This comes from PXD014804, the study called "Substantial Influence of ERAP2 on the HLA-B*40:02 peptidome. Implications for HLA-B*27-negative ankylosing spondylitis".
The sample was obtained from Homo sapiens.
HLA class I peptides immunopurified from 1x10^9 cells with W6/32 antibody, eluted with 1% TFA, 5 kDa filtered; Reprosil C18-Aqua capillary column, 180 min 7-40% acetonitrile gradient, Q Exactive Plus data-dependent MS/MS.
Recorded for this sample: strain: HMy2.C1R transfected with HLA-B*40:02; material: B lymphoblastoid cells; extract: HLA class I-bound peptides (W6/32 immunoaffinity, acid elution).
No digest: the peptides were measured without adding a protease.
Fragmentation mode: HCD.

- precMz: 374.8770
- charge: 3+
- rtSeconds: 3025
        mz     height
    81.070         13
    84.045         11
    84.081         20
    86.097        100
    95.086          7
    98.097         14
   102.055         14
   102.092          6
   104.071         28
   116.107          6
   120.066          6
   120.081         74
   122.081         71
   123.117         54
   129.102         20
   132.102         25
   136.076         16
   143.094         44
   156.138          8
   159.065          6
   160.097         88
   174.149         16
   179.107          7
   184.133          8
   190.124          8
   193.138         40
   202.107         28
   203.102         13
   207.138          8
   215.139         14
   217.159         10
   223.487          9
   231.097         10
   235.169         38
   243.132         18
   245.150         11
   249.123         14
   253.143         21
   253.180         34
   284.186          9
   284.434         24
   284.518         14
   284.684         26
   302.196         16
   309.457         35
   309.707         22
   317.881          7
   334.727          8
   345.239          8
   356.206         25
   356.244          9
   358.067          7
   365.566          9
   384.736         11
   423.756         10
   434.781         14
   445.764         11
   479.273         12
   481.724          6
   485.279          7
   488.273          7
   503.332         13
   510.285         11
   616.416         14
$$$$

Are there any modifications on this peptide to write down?
The answer is no.

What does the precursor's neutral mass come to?
1121.609 Da, the result of (m/z minus 1.00728) times 3.

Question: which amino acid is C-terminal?
L/I (leucine or isoleucine).

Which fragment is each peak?
84.05  imm E-18
84.08  imm K-17
86.10  imm L/I
102.06  imm E
120.08  imm F
132.10  y1
249.12  a2
423.76  y7^2
479.27  y8-18^2
488.27  y8^2
503.33  y4
616.42  y5

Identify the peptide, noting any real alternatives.
* FETEISRKL 0.99

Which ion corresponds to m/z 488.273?
m/z 488.273 is y8^2: the last 8 residues (ETEISRKL), charge 2+.

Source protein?
Heat shock 70 kDa protein 13 (HSPA13, P48723), residues 361 to 369.

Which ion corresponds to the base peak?
Peak m/z 86.097 -> imm L/I: the immonium ion of leucine or isoleucine.

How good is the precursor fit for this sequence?
+1.0 ppm, based on a calculated m/z of 374.8766.